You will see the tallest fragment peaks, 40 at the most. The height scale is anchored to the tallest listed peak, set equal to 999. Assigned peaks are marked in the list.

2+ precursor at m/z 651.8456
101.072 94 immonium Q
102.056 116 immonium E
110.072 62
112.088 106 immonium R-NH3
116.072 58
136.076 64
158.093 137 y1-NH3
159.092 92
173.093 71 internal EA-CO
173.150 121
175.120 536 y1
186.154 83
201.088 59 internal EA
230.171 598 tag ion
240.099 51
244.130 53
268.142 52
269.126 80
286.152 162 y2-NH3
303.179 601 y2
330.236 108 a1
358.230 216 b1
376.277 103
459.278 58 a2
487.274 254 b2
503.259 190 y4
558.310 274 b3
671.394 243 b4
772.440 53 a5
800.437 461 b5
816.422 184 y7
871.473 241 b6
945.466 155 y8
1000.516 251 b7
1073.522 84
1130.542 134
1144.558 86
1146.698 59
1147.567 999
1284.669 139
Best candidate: (tmt)-QEALEAEQR
Confidence: 99%
Mods: a TMT 6/10/11-plex tag on the N-terminus; Formula: C51[13C]4H92N15[15N]O20; Matched intensity: 69%; Bond coverage: 8 of 8; Protein match: Translation initiation factor IF-2 (infB, Q0K9B9); Taxon: Cupriavidus necator; Residues whose order the peaks leave open: none

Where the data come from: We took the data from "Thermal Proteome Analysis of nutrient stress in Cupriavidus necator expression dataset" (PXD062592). Organism: Cupriavidus necator H16. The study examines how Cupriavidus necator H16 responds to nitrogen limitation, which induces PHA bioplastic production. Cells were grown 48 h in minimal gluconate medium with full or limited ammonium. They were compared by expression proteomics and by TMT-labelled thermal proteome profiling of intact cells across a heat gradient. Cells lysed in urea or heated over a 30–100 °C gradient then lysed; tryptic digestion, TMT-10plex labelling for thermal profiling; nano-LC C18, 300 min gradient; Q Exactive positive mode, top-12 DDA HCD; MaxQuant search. Sample conditions: strain: H16; material: cells. Proteins were subjected to digestion with trypsin. Which instrument? Q Exactive. Multiply charged fragments may be listed at their singly charged m/z, since the data were charge-deconvoluted.